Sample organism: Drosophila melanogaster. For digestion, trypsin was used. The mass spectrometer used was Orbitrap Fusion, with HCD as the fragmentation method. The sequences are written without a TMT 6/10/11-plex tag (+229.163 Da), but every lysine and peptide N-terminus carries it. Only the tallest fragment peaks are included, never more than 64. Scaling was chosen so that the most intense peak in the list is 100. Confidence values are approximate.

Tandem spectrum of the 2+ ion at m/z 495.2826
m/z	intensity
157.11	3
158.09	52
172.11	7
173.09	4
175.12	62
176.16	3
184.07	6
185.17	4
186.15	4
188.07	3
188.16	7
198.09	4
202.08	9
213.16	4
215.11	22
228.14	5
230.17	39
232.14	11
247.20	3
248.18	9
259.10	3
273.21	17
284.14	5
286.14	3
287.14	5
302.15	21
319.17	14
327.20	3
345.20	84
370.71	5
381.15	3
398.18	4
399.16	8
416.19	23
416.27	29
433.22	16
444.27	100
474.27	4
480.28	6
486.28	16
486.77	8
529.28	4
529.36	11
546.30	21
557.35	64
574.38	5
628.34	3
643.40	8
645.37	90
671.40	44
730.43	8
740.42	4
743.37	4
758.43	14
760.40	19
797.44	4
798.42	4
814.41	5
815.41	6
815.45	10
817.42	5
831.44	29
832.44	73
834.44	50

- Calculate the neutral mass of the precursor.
  That works out to 988.551 Da: (m/z − 1.00728) × 2.

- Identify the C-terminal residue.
  Arginine, R.

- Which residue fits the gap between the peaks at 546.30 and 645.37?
  The two peaks differ by 99.07; this matches valine (V), residue mass 99.07.

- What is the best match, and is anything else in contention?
  1) DVINSGR (99%)

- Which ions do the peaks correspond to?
  157.11 is y1-H2O, 158.09 is y1-NH3, 175.12 is y1, 184.07 is internal NS-H2O, 185.17 is internal VI-CO, 202.08 is internal NS, 213.16 is internal VI, 215.11 is y2-NH3, 228.14 is internal IN, 230.17 is intact tag, 232.14 is y2, 259.10 is internal NSG, 302.15 is y3-NH3, 319.17 is y3, 327.20 is internal VIN, 345.20 is b1, 416.19 is y4-NH3, 416.27 is a2, 433.22 is y4, 444.27 is b2, 486.28 is p-H2O 2+, 486.77 is p-NH3 2+, 529.28 is y5-NH3, 529.36 is a3, 546.30 is y5, 557.35 is b3, 628.34 is y6-NH3, 643.40 is a4, 645.37 is y6, 671.40 is b4, 730.43 is a5, 740.42 is b5-H2O, 758.43 is b5, 797.44 is b6-H2O, 798.42 is b6-NH3, 815.45 is b6

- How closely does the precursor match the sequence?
  Computed m/z 495.2825, giving +0.2 ppm error.

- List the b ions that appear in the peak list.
  b1, b2, b3, b4, b5 and b6.

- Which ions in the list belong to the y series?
  y1, y2, y3, y4, y5 and y6.